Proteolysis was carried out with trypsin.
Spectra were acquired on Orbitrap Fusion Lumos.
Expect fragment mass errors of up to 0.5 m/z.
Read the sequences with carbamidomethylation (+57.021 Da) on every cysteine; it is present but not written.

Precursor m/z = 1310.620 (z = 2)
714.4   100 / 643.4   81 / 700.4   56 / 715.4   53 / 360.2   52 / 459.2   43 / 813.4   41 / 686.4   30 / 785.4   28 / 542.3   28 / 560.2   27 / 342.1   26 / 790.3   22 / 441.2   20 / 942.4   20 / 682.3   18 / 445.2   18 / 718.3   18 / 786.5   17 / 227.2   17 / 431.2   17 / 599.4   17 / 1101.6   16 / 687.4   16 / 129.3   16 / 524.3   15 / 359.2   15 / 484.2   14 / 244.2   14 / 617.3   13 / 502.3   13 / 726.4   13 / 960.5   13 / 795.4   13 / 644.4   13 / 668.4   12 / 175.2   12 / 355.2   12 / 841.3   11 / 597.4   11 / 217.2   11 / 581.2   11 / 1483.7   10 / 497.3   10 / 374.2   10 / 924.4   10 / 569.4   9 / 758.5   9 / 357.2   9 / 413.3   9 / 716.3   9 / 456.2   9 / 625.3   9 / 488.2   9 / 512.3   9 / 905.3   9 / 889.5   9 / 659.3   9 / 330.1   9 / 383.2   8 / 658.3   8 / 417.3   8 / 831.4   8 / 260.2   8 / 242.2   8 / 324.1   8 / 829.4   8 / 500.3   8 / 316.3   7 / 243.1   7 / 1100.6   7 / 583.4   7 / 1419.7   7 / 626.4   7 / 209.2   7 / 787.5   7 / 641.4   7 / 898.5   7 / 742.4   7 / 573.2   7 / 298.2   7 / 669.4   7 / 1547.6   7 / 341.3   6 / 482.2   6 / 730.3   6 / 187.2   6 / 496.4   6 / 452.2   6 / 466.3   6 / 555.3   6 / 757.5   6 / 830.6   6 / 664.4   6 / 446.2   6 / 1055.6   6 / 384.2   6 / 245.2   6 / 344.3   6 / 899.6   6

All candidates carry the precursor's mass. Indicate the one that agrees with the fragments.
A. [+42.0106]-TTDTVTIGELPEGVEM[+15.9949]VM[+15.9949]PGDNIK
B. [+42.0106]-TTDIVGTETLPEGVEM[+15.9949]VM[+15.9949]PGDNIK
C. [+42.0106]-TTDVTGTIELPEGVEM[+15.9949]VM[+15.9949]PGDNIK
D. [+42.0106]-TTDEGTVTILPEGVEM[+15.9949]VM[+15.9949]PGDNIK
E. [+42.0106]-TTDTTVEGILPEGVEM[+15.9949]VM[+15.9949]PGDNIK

C; [+42.0106]-TTDVTGTIELPEGVEM[+15.9949]VM[+15.9949]PGDNIK. Compare the matched b and y ions: 13 for A, 11 for B, 15 for C, 10 for D and 10 for E.

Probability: 0.98
Ion assignments:
* 260.2 = y2 +IK
* 374.2 = y3 +N
* 643.4 = y6 +PGD
* 790.3 = y7 +M[+15.9949]
* 889.5 = y8 +V
* 1547.6 = y14
* 360.2 = b3 +[+42.0106]-TTD
* 459.2 = b4 +V
* 560.2 = b5 +T
* 617.3 = b6 +G
* 718.3 = b7 +T
* 831.4 = b8 +I
* 960.5 = b9 +E
* 242.2 = y2-H2O
* 357.2 = y3-NH3
* 625.3 = y6-H2O
* 227.2 = b2-H2O
* 342.1 = b3-H2O
* 441.2 = b4-H2O
* 542.3 = b5-H2O
* 700.4 = b7-H2O
* 813.4 = b8-H2O
* 942.4 = b9-H2O
* 1055.6 = b10-H2O
* 217.2 = a2
* 431.2 = a4
* 644.4 = y6 isotope